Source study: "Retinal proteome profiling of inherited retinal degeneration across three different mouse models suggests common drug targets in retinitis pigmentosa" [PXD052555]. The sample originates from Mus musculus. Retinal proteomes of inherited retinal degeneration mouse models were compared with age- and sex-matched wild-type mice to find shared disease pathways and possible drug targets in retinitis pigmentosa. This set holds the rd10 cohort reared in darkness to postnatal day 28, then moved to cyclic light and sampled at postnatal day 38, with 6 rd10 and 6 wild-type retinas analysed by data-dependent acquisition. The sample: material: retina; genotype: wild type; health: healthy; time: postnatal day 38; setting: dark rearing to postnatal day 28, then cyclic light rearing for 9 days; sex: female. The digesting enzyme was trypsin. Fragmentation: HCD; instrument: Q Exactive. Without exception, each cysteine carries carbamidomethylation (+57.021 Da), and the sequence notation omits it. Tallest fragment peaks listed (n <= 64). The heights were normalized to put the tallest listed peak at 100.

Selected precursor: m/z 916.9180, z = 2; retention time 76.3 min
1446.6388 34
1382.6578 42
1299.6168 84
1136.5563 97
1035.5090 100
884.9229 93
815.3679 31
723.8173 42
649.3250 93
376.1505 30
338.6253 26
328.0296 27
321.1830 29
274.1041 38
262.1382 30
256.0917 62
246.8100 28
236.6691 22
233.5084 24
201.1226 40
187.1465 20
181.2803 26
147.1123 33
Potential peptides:
1) GTDIM(ox)YTGTLDCWRK	99%
Modifications: oxidation on M5
Theoretical neutral mass: 1831.8233 Da
Matched intensity: 68%
Cleavages seen: 7 of 14
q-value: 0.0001
Neutral mass: 1831.821 Da
Fragment annotation: y8 at 1035.51, y9 at 1136.56, y4 at 649.33, parent-CH4SO^2 at 884.92, y10 at 1299.62, b3-H2O at 256.09, y11-CH4SO at 1382.66, y11^2 at 723.82, b3 at 274.10, y11 at 1446.64, y1 at 147.11